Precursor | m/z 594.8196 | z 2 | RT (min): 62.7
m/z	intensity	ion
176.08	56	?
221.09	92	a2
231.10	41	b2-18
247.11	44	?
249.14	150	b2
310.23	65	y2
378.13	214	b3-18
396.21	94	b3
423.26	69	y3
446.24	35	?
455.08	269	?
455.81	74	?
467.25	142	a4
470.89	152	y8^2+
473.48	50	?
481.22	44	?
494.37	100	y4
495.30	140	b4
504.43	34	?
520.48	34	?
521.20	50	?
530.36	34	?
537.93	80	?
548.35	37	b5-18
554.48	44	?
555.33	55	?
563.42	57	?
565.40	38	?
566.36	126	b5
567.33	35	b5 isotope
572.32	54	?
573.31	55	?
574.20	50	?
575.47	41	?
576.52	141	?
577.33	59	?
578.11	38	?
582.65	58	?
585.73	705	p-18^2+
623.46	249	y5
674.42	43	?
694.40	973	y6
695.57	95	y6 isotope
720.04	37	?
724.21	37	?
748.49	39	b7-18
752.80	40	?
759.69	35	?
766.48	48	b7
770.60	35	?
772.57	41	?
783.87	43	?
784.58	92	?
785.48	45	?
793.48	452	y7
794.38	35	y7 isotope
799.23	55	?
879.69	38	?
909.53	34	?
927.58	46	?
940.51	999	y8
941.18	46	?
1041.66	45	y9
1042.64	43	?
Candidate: FTFVAEAIYK
Chance of being right: 0.99
Modified residues: none
Precursor mass error: +1.7 ppm
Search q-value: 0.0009
Residues the ladder does not order: Y9-K10

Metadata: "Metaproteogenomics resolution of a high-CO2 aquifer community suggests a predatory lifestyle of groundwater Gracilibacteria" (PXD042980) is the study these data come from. Filter protein extraction (SDS, sonication, TCA precipitation), SDS-PAGE with ten gel slices per lane, in-gel trypsin digestion; C18 nanoLC (82 min gradient) on LTQ Orbitrap Elite, CID top 20 DDA. Conditions of this sample: organism: groundwater microbial community; material: filtered groundwater biomass; setting: high-CO2 cold-water geyser groundwater; extract: SDS protein extract, in-gel tryptic digest. The digesting enzyme was trypsin. MS/MS on LTQ Orbitrap Elite, fragmentation by CID. Expect fragment mass errors of up to 0.5 m/z.